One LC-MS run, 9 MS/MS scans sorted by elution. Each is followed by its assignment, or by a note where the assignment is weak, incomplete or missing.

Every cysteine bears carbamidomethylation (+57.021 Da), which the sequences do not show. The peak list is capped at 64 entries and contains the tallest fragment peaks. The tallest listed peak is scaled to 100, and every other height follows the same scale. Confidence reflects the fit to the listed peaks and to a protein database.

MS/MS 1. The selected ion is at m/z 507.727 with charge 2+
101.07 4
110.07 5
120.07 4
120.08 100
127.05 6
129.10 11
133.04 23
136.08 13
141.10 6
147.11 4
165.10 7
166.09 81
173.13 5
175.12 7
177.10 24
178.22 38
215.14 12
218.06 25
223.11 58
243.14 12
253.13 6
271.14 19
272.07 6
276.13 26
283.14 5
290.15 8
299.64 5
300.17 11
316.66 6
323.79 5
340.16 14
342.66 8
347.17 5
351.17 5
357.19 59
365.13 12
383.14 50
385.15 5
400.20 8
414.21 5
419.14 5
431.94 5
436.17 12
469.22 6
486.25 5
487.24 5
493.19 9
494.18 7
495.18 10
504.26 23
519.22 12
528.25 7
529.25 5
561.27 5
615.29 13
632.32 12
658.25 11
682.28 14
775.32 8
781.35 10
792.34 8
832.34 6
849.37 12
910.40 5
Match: NK[+114.0429]FQCGF - 98%
Matched intensity: 61% | Order not shown by the fragments: N1-K2
Labelled peaks: 101.07: imm. Q; 120.08: imm. F; 133.04: imm. C(cam); 166.09: y1; 218.06: int(CG); 223.11: y2; 276.13: int(FQ); 316.66: b4++; 340.16: b2-NH3; 357.19: b2; 365.13: y3-H2O; 383.14: y3; 436.17: int(FQC); 486.25: b3-H2O; 493.19: y4-H2O; 504.26: b3; 615.29: b4-NH3; 632.32: b4; 775.32: b5-NH3; 792.34: b5; 832.34: b6-NH3; 849.37: b6

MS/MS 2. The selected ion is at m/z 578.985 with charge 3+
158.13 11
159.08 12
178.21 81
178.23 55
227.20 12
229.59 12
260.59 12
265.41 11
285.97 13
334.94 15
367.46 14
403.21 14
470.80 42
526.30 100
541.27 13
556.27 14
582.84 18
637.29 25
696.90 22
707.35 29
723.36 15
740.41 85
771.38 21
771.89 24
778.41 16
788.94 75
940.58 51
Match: SAPSVESHPVLEKLK[+114.0429] - 50%; SAPSVESHPVLEK[+114.0429]LK - 35%
Localization is not certain.
Labelled peaks, taking the likeliest candidate: 159.08: b2; 470.80: y7++; 526.30: y13+++; 582.84: y9++; 696.90: y11++; 740.41: y12++; 788.94: y13++; 940.58: y7

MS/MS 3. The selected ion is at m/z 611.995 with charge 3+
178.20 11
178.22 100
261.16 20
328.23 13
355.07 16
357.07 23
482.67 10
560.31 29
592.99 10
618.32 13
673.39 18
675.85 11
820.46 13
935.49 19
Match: K[+114.0429]IATEK[+114.0429]DFLEAVNK - 40%; something unlisted - 60%
Labelled peaks: 261.16: y2; 328.23: a2; 560.31: y5; 618.32: int(K[+114.0429]DFL); 673.39: y6; 820.46: y7; 935.49: y8

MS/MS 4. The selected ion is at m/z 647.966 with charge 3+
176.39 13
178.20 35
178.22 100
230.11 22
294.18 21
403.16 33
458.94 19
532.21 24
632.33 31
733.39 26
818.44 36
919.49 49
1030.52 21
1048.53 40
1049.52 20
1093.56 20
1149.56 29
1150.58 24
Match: EN[+0.9840]GFTGWTETSVK[+114.0429]ENK - 90%
Matched intensity: 41% | Order not shown by the fragments: E1-W7, S11-V12, K13-K16
Labelled peaks: 532.21: b5-H2O; 632.33: y4; 818.44: y6; 919.49: y7; 1030.52: y8-H2O; 1048.53: y8; 1149.56: y9

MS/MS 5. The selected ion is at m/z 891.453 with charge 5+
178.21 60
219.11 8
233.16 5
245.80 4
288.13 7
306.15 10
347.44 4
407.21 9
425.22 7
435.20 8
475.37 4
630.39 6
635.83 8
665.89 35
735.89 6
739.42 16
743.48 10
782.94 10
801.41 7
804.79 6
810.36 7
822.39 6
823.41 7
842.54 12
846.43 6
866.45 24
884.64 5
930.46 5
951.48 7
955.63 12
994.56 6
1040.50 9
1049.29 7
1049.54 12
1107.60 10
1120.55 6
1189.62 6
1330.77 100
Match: IFSGPLK[+114.0429]GIELAVRPHSAPEYEDETMTVYQIPIHSEQR via the M+1 peak - 60%; something unlisted - 40%
Labelled peaks: 233.16: a2; 635.83: y10++; 735.89: y12++; 801.41: y13++; 866.45: y7; 994.56: b18++; 1107.60: y9

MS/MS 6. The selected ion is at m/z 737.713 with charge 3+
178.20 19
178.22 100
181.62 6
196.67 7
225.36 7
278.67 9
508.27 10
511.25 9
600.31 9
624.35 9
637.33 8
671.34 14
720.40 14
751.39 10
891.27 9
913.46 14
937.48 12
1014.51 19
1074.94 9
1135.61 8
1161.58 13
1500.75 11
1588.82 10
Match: IN[+0.9840]GQPISPELFTK[+114.0429]YFWR - 85%; something unlisted - 15%
Matched intensity: 30% | Order not shown by the fragments: I1-P5, I6-S7, P8-E9, F15-R17
Labelled peaks: 508.27: y3; 511.25: b5; 671.34: y4; 913.46: y5; 937.48: b9; 1014.51: y6; 1161.58: y7; 1500.75: y10

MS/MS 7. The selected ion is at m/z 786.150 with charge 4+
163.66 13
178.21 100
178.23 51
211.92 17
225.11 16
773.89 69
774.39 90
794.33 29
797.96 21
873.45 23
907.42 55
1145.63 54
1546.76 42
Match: VHPSEDEILAQYLVPATCKAAAVLGMDK[+114.0429] via the M+1 peak - 35%; VHPSEDEILAQYLVPATCK[+114.0429]AAAVLGMDK via the M+1 peak - 25%; something unlisted - 40%
Localization is not certain.
Labelled peaks, taking the likeliest candidate: 773.89: y14++; 774.39: y14++ isotope; 794.33: b7; 873.45: b16-NH3++; 907.42: b8; 1546.76: y14

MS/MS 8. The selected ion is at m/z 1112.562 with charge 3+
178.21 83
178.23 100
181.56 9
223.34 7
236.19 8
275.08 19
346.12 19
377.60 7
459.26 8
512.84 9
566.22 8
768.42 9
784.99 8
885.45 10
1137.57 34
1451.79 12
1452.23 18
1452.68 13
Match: NCASPSAASQLILPDSMK[+114.0429]VLPVYMNCLLK via the M+1 peak - 60%; something unlisted - 40%
Labelled peaks: 275.08: b2; 346.12: b3; 1137.57: y9; 1451.79: y25++

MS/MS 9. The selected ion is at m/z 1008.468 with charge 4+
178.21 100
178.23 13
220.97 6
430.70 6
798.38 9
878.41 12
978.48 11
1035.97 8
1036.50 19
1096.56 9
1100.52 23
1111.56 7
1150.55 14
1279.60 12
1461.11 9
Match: FGSSEIYNIVESFEEVEDSLCVPQYNK[+114.0429]YREER via the M+1 peak - 60%; something unlisted - 40%
Labelled peaks: 798.38: y11++; 878.41: y12++; 978.48: y14++; 1035.97: y15++; 1100.52: y16++

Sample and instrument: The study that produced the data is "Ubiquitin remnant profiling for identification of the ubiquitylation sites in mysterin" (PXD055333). Derived from Homo sapiens. Recorded for this sample: strain: HEK293T; material: cells; genotype: mysterin RING finger mutant (H4014N) overexpression; extract: K-ε-GG ubiquitin remnant peptide enrichment. The proteins had been digested by trypsin. Fragment spectra were generated by HCD and measured on Orbitrap Fusion Lumos.